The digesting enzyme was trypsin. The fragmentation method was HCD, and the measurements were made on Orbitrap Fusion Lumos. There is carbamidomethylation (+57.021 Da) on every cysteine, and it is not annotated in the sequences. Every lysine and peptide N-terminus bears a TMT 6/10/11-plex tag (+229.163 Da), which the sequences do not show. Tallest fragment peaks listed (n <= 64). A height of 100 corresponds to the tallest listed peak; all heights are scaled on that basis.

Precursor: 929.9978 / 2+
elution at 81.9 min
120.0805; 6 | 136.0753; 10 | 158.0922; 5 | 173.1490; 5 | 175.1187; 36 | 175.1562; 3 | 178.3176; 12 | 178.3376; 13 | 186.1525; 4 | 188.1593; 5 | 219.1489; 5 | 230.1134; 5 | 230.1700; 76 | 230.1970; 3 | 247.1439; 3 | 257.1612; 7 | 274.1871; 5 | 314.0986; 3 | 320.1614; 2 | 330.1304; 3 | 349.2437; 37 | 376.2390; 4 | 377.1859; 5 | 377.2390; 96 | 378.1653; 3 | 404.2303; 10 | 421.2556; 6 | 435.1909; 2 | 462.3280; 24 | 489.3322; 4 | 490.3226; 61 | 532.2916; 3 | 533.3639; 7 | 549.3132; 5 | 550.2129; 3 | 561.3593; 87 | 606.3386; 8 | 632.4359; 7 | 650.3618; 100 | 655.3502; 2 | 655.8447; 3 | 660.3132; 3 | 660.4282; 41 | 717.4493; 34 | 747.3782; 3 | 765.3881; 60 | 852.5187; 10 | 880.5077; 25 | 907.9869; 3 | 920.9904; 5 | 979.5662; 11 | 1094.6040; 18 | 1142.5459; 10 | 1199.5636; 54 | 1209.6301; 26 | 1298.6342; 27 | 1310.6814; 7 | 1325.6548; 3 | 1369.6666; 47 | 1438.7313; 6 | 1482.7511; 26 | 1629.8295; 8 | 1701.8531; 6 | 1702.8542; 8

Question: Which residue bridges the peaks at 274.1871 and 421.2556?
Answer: The two peaks differ by 147.0685; this matches phenylalanine (F), residue mass 147.0684.

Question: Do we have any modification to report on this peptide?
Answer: None.

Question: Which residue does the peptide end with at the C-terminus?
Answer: R = arginine.

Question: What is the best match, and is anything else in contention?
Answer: FIAVGYVDDTQFVR
Probability correct: 0.99

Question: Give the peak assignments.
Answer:
y5: 650.36
b1: 377.24
b3: 561.36
cleaved tag: 230.17
b2: 490.32
y6: 765.39
y10: 1199.56
y12: 1369.67
b4: 660.43
a1: 349.24
y1: 175.12
b5: 717.45
y11: 1298.63
y13: 1482.75
b9: 1209.63
b6: 880.51
a2: 462.33
b8: 1094.60
y3-NH3: 404.23
y9: 1142.55
Y immonium: 136.08
a6: 852.52
b10: 1310.68
a3: 533.36
a4: 632.44
y2-NH3: 257.16
y3: 421.26
b11: 1438.73
F immonium: 120.08
y4: 549.31
y1-NH3: 158.09
y2: 274.19
int(TQ): 230.11
precursor-H2O²⁺: 920.99
int(FV-CO): 219.15
int(VDD): 330.13
y6-H2O: 747.38
int(FV): 247.14
y4-NH3: 532.29
int(YVD): 378.17
int(VGY): 320.16

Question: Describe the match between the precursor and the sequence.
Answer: The deviation from the calculated m/z of 929.9987 is -0.9 ppm.

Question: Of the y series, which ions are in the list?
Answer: y1, y2, y3, y4, y5, y6, y9, y10, y11, y12 and y13.

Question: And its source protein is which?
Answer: HLA class I histocompatibility antigen, A alpha chain (HLA-A, P04439), residues 46 to 59.